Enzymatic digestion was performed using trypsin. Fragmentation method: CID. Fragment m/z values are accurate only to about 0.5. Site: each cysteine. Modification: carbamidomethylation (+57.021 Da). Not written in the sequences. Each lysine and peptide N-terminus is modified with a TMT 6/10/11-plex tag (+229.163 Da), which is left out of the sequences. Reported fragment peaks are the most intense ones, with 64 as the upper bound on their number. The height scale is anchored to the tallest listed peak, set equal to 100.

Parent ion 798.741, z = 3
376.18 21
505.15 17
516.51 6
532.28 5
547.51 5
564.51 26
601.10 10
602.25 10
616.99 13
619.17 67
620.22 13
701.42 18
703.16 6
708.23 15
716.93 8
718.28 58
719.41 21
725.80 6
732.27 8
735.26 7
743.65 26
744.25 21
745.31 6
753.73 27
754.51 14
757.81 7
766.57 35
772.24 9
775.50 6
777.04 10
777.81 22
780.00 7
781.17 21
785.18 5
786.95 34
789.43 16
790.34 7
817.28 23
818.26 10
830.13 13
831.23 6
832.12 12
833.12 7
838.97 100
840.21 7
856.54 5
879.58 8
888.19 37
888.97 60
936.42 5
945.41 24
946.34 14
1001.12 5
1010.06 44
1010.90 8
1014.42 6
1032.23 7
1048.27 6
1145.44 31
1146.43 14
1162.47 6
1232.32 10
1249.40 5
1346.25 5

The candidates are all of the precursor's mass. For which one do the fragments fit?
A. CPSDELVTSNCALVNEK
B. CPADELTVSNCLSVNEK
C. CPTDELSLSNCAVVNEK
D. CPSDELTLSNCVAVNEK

C - CPTDELSLSNCAVVNEK. Matched b and y ions per candidate: 9 for A, 4 for B, 17 for C and 15 for D.

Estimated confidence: very strong, 99%
Peak annotations: y1 376.18 | y2 505.15 | y3-NH3 602.25 | y3 619.17 | y3 13C 620.22 | b4 703.16 | y4 718.28 | y4 13C 719.41 | b11++ 753.73 | b12++ 789.43 | y5 817.28 | y5 13C 818.26 | b5 832.12 | b5 13C 833.12 | b13++ 838.97 | b14++ or y6 888.19 | b15-H2O++ 936.42 | b6 or b15++ 945.41 | b16++ 1010.06 | b7-H2O 1014.42 | b7 1032.23 | y7 1048.27 | b8 1145.44 | b8 13C 1146.43 | y8 1162.47 | b9 1232.32 | y9 1249.40